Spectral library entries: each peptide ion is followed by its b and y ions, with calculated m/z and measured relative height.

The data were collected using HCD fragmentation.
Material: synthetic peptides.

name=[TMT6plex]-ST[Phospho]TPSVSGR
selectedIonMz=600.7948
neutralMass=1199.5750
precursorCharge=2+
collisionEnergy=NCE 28
<175.119, 8> [y_1]
<232.140, 3> [y_2]
<317.202, 6> [b_1]
<319.172, 6> [y_3]
<418.241, 3> [y_4]
<498.216, 49> [b_2]
<505.273, 2> [y_5]
<599.264, 10> [b_3]
<602.326, 38> [y_6]
<703.373, 100> [y_7]
<882.417, 5> [b_6]
//

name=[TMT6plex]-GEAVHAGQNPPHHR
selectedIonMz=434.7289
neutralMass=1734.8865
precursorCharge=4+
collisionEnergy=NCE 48
<156.593, 1> [y_2^2]
<175.119, 47> [y_1]
<225.122, 5> [y_3^2]
<273.648, 8> [y_4^2]
<287.192, 13> [b_1]
<312.178, 23> [y_2]
<322.175, 4> [y_5^2]
<362.203, 42> [b_5^2]
<397.722, 11> [b_6^2]
<416.234, 88> [b_2]
<426.232, 12> [b_7^2]
<449.237, 22> [y_3]
<487.271, 100> [b_3]
<490.262, 4> [b_8^2]
<546.290, 38> [y_4]
<547.283, 13> [b_9^2]
<586.340, 94> [b_4]
<643.342, 17> [y_5]
<644.336, 5> [b_11^2]
<723.399, 5> [b_5]
<757.385, 3> [y_6]
<851.457, 1> [b_7]
//

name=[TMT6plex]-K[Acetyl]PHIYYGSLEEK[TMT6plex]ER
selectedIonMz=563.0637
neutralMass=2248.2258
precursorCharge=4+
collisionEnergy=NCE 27
<175.119, 8> [y_1]
<317.697, 100> [b_3^2]
<331.213, 5> [y_3^2]
<374.239, 48> [b_4^2]
<395.735, 8> [y_4^2]
<400.276, 5> [b_1]
<455.771, 24> [b_5^2]
<516.798, 1> [y_6^2]
<537.303, 5> [b_6^2]
<539.289, 3> [y_11^3]
<560.314, 3> [y_7^2]
<565.813, 2> [b_7^2]
<588.825, 24> [y_8^2]
<609.329, 2> [b_8^2]
<617.326, 1> [y_13^3]
<634.387, 17> [b_3]
<649.364, 1> [b_12^3]
<670.356, 36> [y_9^2]
<692.379, 3> [b_13^3]
<730.393, 2> [b_10^2]
<751.888, 55> [y_10^2]
<808.430, 15> [y_11^2]
//

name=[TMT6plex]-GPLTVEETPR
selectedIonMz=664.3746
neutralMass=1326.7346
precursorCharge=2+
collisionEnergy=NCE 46
<175.119, 63> [y_1]
<272.172, 60> [y_2]
<287.192, 57> [b_1]
<373.219, 26> [y_3]
<384.244, 11> [b_2]
<497.328, 51> [b_3]
<502.262, 23> [y_4]
<598.376, 100> [b_4]
<631.305, 7> [y_5]
<697.445, 37> [b_5]
<730.373, 9> [y_6]
<826.487, 43> [b_6]
<831.421, 10> [y_7]
<944.505, 4> [y_8]
<955.530, 14> [b_7]
<1041.557, 5> [y_9]
<1056.578, 2> [b_8]
//

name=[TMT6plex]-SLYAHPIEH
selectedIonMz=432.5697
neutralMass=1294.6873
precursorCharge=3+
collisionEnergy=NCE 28
<156.077, 59> [y_1]
<248.132, 9> [y_4^2]
<285.119, 15> [y_2]
<316.661, 6> [y_5^2]
<317.202, 4> [b_1]
<398.203, 5> [y_3]
<401.226, 18> [b_5^2]
<430.286, 17> [b_2]
<449.753, 3> [b_6^2]
<495.256, 51> [y_4]
<506.295, 7> [b_7^2]
<570.816, 18> [b_8^2]
<593.350, 42> [b_3]
<632.315, 2> [y_5]
<664.387, 100> [b_4]
<703.352, 2> [y_6]
<801.446, 11> [b_5]
//

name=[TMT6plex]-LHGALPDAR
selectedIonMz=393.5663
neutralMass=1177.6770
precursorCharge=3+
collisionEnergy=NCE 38
<175.119, 17> [y_1]
<229.622, 8> [y_4^2]
<240.660, 91> [b_2^2]
<246.156, 100> [y_2]
<269.171, 73> [b_3^2]
<304.690, 13> [b_4^2]
<343.254, 31> [b_1]
<361.183, 11> [y_3]
<458.236, 25> [y_4]
<480.313, 7> [b_2]
<537.335, 23> [b_3]
<571.320, 4> [y_5]
<608.372, 16> [b_4]
<642.357, 2> [y_6]
<699.378, 4> [y_7]
<721.456, 1> [b_5]
//

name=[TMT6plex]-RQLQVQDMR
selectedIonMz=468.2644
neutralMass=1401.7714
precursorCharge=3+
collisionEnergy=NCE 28
<175.119, 3> [y_1]
<306.159, 48> [y_2]
<378.240, 1> [b_4^2]
<491.803, 2> [b_6^2]
<549.317, 100> [b_7^2]
<614.837, 2> [b_8^2]
<648.313, 1> [y_5]
//

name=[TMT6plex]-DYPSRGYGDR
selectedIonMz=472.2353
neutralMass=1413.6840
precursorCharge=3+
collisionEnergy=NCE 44
<175.119, 97> [y_1]
<284.130, 3> [y_5^2]
<290.146, 4> [y_2]
<345.197, 100> [b_1]
<347.167, 16> [y_3]
<424.727, 4> [b_5^2]
<454.223, 11> [y_8^2]
<508.260, 63> [b_2]
<510.231, 8> [y_4]
<534.769, 2> [b_7^2]
<535.754, 33> [y_9^2]
<563.280, 4> [b_8^2]
<567.252, 35> [y_5]
<605.313, 4> [b_3]
<620.793, 6> [b_9^2]
<692.345, 5> [b_4]
//

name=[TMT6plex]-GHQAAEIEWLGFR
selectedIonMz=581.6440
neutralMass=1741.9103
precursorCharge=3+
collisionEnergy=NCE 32
<175.119, 8> [y_1]
<212.629, 4> [b_2^2]
<276.658, 93> [b_3^2]
<287.192, 3> [b_1]
<312.177, 100> [b_4^2]
<322.187, 3> [y_2]
<339.690, 2> [y_5^2]
<347.695, 58> [b_5^2]
<379.209, 29> [y_3]
<404.211, 3> [y_6^2]
<412.217, 96> [b_6^2]
<424.251, 48> [b_2]
<460.753, 1> [y_7^2]
<468.759, 13> [b_7^2]
<492.293, 26> [y_4]
<533.280, 18> [b_8^2]
<552.309, 12> [b_3]
<623.346, 12> [b_4]
<626.320, 4> [b_9^2]
<678.372, 50> [y_5]
<682.862, 1> [b_10^2]
<694.383, 11> [b_5]
<807.415, 60> [y_6]
<823.426, 23> [b_6]
<920.499, 33> [y_7]
<936.510, 4> [b_7]
<1049.542, 27> [y_8]
<1065.553, 7> [b_8]
<1120.579, 25> [y_9]
<1191.616, 10> [y_10]
//

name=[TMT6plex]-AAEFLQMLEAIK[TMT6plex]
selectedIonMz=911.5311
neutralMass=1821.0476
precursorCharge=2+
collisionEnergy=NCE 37
<301.207, 48> [b_1]
<372.244, 40> [b_2]
<376.276, 100> [y_1]
<489.360, 41> [y_2]
<501.287, 98> [b_3]
<560.397, 64> [y_3]
<648.355, 91> [b_4]
<689.440, 41> [y_4]
<761.440, 64> [b_5]
<802.524, 37> [y_5]
<889.498, 93> [b_6]
<933.564, 38> [y_6]
<1020.539, 55> [b_7]
<1061.623, 29> [y_7]
<1133.623, 34> [b_8]
<1174.707, 22> [y_8]
<1262.665, 42> [b_9]
<1321.775, 16> [y_9]
<1333.702, 31> [b_10]
<1446.786, 13> [b_11]
<1450.818, 8> [y_10]
<1521.855, 10> [y_11]
//

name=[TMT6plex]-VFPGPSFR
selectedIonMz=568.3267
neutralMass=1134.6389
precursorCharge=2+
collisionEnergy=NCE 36
<175.119, 100> [y_1]
<322.187, 6> [y_2]
<329.239, 61> [b_1]
<476.307, 62> [b_2]
<563.294, 9> [y_5]
<630.381, 79> [b_4]
<660.346, 73> [y_6]
<807.415, 74> [y_7]
<814.466, 26> [b_6]
<961.534, 27> [b_7]
//

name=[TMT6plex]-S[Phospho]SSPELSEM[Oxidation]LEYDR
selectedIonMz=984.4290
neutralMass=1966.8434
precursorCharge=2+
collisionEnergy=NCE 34
<175.119, 100> [y_1]
<290.146, 7> [y_2]
<397.169, 25> [b_1]
<453.209, 32> [y_3]
<484.201, 4> [b_2]
<571.233, 10> [b_3]
<582.252, 8> [y_4]
<695.336, 12> [y_5]
<797.328, 9> [b_5]
<910.412, 11> [b_6]
<1058.446, 3> [y_8]
<1126.487, 4> [b_8]
<1171.530, 5> [y_9]
<1397.625, 5> [y_11]
//

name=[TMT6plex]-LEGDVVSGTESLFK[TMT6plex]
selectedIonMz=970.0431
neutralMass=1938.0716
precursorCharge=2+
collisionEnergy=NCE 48
<343.254, 35> [b_1]
<376.276, 26> [y_1]
<472.297, 21> [b_2]
<523.344, 15> [y_2]
<529.318, 7> [b_3]
<636.428, 4> [y_3]
<644.345, 100> [b_4]
<723.460, 4> [y_4]
<743.414, 19> [b_5]
<842.482, 6> [b_6]
<929.514, 2> [b_7]
<986.536, 1> [b_8]
<1087.583, 1> [b_9]
<1097.604, 1> [y_8]
<1216.626, 1> [b_10]
//